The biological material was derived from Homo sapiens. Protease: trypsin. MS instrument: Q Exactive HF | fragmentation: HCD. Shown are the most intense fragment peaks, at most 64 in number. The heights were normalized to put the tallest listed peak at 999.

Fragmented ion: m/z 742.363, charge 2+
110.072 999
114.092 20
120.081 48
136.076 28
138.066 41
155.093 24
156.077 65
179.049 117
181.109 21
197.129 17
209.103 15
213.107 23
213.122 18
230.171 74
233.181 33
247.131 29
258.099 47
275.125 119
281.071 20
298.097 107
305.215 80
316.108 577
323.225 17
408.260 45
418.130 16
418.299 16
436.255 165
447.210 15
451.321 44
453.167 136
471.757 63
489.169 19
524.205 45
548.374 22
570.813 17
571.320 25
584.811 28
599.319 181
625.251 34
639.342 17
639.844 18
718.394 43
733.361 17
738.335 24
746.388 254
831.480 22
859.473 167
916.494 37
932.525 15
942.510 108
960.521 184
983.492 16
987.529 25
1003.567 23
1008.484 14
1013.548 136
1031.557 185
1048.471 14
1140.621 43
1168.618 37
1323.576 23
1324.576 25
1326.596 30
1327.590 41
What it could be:
#1 [TMTpro]-MYFLTAHHC[Carbamidomethyl] [99%]
Modified residues: a TMTpro tag on the N-terminus and carbamidomethylation on C9
Explained intensity: 83%
Measured neutral mass: 1482.711 Da
Specificity: one end was not made by the enzyme
Order not fixed by the main ion series: none
Peaks accounted for: {"110.07": "imm H", "120.08": "imm F", "136.08": "imm Y", "179.05": "y1", "181.11": "int. AH-CO", "209.10": "int. AH", "247.13": "int. HH-CO", "275.13": "int. HH", "298.10": "y2-H2O", "305.22": "whole tag", "316.11": "y2", "408.26": "a1", "436.26": "b1", "447.21": "int. TAHH", "453.17": "y3", "524.21": "y4", "571.32": "a2", "584.81": "b7++", "599.32": "b2", "625.25": "y5", "718.39": "a3", "733.36": "precursor-H2O++", "738.34": "y6", "746.39": "b3", "831.48": "a4", "859.47": "b4", "932.53": "a5", "942.51": "b5-H2O", "960.52": "b5", "1003.57": "a6", "1013.55": "b6-H2O", "1031.56": "b6", "1048.47": "y8", "1140.62": "a7", "1168.62": "b7"}